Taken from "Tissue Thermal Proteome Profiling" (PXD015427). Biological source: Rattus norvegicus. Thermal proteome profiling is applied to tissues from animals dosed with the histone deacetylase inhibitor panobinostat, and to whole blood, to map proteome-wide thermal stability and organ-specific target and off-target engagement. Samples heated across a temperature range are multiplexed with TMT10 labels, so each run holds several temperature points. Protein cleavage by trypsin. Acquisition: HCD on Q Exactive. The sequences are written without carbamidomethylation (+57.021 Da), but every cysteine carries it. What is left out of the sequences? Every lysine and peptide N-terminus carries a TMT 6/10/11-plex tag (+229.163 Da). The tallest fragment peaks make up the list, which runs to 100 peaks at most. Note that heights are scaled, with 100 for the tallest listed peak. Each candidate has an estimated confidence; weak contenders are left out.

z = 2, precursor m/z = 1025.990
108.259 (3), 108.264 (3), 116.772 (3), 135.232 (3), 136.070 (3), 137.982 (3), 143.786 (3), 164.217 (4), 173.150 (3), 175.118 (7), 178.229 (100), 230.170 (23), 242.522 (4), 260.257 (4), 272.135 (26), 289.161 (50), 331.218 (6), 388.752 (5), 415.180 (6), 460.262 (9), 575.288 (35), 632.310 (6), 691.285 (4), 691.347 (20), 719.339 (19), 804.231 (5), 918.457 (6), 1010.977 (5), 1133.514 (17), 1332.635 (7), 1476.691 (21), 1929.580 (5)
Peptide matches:
  TEDGSPSTELVSGASDNR (0.90)
Mods: only the fixed ones; Calculated monoisotopic mass: 2049.9654 Da; Explained intensity: 62%; Precursor neutral mass: 2049.965 Da; Order taken from the database: P6-E9, L10-D16
Annotated peaks: 175.118 = y(1) | 230.170 = whole tag | 272.135 = y(2)-NH3 | 289.161 = y(2) | 331.218 = b(1) | 415.180 = internal-PSTE | 460.262 = b(2) | 575.288 = b(3) | 632.310 = b(4) | 691.347 = a(5) | 719.339 = b(5) | 918.457 = y(9) | 1133.514 = b(9) | 1332.635 = y(13) | 1476.691 = y(15)